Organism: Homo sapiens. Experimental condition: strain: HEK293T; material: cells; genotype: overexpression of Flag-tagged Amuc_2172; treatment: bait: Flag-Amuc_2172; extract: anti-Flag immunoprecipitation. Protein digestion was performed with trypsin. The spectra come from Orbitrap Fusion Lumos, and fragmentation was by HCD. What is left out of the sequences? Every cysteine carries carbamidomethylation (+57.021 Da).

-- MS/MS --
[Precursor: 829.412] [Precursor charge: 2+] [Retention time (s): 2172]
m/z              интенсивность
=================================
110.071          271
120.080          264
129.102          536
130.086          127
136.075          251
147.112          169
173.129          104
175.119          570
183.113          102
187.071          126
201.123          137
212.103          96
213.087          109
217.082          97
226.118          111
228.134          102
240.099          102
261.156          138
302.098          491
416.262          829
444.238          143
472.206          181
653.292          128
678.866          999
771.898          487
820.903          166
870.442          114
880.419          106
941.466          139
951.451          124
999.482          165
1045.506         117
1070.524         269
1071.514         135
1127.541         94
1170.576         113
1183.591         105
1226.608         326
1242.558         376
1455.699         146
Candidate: DADIGVAEAERDAGIR - very strong
Formula: C67H112N22O27
Cleavages seen: 8 of 15
From protein: Flotillin-2 (FLOT2, Q14254)
Organism: Homo sapiens
Neutral mass: 1656.809 Da
Residues whose order the peaks leave open: I4-G5, V6-E8, A9-R11, A13-I15
Fragment annotation: y13++ = 678.866, y4 = 416.262, y1 = 175.119, b3 = 302.098, y15++ = 771.898, b12 = 1242.558, y12-NH3 = 1226.608, y10-NH3 = 1070.524, b5 = 472.206, p-NH3++ = 820.903, y9-NH3 = 999.482, y8++ = 444.238, b2 = 187.071, y8-NH3 = 870.442, int GVA = 228.134, b11 = 1127.541